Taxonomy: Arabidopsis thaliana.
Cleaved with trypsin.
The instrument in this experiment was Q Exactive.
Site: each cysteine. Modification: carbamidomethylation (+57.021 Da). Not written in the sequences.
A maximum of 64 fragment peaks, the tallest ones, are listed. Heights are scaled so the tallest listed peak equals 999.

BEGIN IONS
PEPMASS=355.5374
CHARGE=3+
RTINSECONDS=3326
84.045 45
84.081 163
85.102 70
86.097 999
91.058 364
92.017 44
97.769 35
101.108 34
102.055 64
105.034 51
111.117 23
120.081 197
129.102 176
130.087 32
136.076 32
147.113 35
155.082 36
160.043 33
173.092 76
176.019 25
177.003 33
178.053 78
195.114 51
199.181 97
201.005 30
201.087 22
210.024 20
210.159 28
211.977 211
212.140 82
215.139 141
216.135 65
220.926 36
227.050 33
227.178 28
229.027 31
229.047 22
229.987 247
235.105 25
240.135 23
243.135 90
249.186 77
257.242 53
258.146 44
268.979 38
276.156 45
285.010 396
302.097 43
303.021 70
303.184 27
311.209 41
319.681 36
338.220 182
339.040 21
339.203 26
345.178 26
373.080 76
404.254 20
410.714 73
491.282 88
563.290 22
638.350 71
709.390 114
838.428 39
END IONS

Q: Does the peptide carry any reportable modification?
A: None.

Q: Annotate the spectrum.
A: imm. E-H2O = 84.045; imm. K-NH3 = 84.081; imm. L/I = 86.097; imm. K = 101.108; imm. E = 102.055; imm. F = 120.081; y1-H2O+ = 129.102; y1-NH3+ = 130.087; y1+ = 147.113; a2+ = 199.181; b2+ = 227.178; y2-H2O+ = 258.146; y2+ = 276.156; y5++ = 319.681; int SKE = 345.178; y3+ = 404.254; y7-H2O++ = 410.714; y4+ = 491.282; y5+ = 638.350; y6+ = 709.390; y7+ = 838.428

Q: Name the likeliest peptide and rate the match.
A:
#1 LLEAFSKEK	0.99

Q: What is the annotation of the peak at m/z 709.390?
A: The identity of the m/z 709.390 peak is y6+: the last 6 residues (AFSKEK), charge 1+.